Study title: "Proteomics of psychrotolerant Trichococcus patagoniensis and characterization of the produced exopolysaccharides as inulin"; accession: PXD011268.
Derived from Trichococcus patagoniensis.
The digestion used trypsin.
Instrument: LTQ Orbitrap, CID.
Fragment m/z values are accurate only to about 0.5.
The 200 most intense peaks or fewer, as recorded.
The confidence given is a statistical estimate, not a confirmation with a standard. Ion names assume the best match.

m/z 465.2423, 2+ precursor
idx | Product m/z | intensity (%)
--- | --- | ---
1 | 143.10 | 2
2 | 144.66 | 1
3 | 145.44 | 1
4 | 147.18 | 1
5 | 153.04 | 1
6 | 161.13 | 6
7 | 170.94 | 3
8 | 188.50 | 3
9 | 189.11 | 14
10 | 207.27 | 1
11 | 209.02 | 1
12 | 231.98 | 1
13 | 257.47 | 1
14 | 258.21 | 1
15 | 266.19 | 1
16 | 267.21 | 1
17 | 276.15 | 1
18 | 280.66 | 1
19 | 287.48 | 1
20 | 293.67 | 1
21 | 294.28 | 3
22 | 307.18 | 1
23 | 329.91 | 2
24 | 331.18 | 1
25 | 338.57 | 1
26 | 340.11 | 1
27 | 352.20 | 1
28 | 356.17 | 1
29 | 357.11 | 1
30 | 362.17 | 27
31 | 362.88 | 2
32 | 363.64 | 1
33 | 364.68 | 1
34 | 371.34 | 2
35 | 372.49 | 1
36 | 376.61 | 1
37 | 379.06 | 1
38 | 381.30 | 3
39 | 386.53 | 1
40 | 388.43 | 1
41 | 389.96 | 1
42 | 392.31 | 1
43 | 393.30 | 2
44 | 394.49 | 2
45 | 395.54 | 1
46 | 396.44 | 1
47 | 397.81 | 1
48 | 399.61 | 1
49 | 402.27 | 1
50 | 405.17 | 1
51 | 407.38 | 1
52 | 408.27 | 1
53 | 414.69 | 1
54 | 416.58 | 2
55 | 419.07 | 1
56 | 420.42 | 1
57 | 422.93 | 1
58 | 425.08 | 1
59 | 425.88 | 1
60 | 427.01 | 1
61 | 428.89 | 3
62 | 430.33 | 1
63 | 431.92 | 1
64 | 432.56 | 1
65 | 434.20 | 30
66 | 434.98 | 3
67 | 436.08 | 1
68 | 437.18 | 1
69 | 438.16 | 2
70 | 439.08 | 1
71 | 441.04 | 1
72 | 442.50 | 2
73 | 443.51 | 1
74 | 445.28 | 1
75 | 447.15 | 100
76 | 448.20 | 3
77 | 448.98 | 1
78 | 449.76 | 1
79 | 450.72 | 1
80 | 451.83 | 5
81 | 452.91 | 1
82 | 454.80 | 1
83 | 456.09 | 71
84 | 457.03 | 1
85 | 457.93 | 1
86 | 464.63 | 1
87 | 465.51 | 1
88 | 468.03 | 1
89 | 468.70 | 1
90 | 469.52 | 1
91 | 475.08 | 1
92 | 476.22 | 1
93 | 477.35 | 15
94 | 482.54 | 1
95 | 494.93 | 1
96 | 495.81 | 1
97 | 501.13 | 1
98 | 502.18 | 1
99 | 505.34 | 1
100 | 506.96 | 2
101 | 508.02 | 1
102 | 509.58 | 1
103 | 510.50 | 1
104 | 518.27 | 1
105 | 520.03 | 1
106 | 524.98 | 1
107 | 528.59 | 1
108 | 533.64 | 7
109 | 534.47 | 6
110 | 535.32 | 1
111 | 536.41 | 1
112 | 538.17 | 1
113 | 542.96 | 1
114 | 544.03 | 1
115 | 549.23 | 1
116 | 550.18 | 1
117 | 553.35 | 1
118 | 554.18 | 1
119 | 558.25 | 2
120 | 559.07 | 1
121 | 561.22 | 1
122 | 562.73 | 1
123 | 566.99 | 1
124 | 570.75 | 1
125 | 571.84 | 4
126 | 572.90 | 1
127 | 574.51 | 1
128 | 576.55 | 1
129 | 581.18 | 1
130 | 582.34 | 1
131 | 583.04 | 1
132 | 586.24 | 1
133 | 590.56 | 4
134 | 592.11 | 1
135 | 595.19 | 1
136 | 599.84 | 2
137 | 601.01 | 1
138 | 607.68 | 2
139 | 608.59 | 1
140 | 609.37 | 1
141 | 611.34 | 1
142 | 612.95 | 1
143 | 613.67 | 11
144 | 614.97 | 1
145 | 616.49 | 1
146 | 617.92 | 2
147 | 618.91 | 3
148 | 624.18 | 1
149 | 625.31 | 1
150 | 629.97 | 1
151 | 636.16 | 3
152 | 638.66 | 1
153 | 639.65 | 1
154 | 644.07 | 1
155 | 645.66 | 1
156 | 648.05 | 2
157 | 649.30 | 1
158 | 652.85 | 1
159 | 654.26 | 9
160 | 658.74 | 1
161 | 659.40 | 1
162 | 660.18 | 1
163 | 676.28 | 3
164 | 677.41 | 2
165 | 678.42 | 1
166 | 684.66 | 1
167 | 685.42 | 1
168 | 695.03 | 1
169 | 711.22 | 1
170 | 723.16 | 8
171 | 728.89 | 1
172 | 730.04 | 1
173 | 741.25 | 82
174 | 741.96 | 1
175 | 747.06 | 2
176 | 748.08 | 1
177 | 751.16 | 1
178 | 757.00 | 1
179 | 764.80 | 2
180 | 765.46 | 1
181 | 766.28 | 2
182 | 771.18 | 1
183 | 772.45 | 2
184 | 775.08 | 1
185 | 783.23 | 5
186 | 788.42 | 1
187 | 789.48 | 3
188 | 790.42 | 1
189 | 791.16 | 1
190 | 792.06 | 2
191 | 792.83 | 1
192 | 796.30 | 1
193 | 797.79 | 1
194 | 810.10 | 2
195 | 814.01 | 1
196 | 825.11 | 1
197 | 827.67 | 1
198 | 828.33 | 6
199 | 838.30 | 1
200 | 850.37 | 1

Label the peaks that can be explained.
y2 at 294.28, y5 at 654.26, y6 at 741.25, y6^2+ at 371.34, y7 at 828.33, b2 at 189.11, b6 at 636.16, b7 at 783.23, y6-H2O at 723.16, y6-H2O^2+ at 362.17, b2-H2O at 170.94, a2 at 161.13, parent-H2O^2+ at 456.09

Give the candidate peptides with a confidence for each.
{"TSSFNVFK": "99%"}

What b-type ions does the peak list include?
b2, b6 and b7.

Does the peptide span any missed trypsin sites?
No.